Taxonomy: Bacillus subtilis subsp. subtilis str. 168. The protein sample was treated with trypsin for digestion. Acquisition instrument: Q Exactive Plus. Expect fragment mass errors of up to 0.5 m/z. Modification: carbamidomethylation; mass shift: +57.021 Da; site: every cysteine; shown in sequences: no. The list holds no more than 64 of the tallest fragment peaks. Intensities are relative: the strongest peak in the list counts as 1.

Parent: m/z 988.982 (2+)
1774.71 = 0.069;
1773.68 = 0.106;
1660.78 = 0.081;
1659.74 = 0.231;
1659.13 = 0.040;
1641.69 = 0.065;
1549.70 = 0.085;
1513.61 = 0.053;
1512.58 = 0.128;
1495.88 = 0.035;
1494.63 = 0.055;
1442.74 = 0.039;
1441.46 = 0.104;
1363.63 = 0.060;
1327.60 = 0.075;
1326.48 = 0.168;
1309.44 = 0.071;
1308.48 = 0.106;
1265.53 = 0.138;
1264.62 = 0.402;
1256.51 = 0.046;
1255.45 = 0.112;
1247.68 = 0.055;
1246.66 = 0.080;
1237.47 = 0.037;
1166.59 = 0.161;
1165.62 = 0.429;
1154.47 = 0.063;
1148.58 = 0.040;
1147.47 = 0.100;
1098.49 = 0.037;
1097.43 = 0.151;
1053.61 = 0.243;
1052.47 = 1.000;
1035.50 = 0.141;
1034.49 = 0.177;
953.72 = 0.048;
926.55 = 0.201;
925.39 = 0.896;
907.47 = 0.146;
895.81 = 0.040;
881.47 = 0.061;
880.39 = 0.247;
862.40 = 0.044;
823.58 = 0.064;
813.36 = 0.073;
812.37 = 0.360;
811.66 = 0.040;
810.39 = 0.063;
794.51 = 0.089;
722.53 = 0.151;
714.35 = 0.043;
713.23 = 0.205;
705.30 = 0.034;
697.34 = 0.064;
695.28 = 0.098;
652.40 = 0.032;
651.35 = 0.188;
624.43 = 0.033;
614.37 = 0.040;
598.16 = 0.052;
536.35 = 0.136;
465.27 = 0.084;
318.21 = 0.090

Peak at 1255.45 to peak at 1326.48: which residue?
With a residue mass of 71.04, alanine (A) matches the gap of 71.03.

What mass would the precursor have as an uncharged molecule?
1975.949 Da, the result of (m/z minus 1.00728) times 2.

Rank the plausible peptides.
DAAGLDAVVLGDGTADAFNGK (0.99)

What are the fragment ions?
y(3)+ (318.21), y(4)+ (465.27), y(5)+ (536.35), b(7)+ (614.37), y(6)+ (651.35), y(6)+ M+1 (652.40), b(8)-H2O+ (695.28), y(7)-NH3+ (705.30), b(8)+ (713.23), b(8)+ M+1 (714.35), y(7)+ (722.53), b(9)-H2O+ (794.51), b(9)+ (812.37), b(9)+ M+1 (813.36), y(9)-H2O+ (862.40), y(9)+ (880.39), y(9)+ M+1 (881.47), y(19)++ (895.81), b(10)-H2O+ (907.47), b(10)+ (925.39), b(10)+ M+1 (926.55), y(11)-H2O+ (1034.49), y(11)-H2O+ M+1 (1035.50), y(11)+ (1052.47), y(11)+ M+1 (1053.61), b(12)+ (1097.43), b(12)+ M+1 (1098.49), y(12)-H2O+ (1147.47), b(13)+ (1154.47), y(12)+ (1165.62), y(12)+ M+1 (1166.59), b(14)-H2O+ (1237.47), y(13)-H2O+ (1246.66), b(14)+ (1255.45), b(14)+ M+1 (1256.51), y(13)+ (1264.62), y(13)+ M+1 (1265.53), b(15)-H2O+ (1308.48), b(15)-H2O+ M+1 (1309.44), b(15)+ (1326.48), b(15)+ M+1 (1327.60), y(14)+ (1363.63), b(16)+ (1441.46), b(17)-H2O+ (1494.63), b(17)+ (1512.58), b(17)+ M+1 (1513.61), y(16)+ (1549.70), b(18)-H2O+ (1641.69), b(18)+ (1659.74), b(18)+ M+1 (1660.78), b(19)+ (1773.68), b(19)+ M+1 (1774.71)

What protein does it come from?
23S rRNA (guanosine(2553)-2'-O)-methyltransferase RlmP (rlmP, P94538), residues 126 to 146.

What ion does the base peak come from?
For m/z 1052.47, the assignment is y(11)+: the last 11 residues (GDGTADAFNGK), charge 1+.

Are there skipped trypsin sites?
Zero missed sites.

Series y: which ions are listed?
y3, y4, y5, y6, y7, y9, y11, y12, y13, y14, y16 and y19.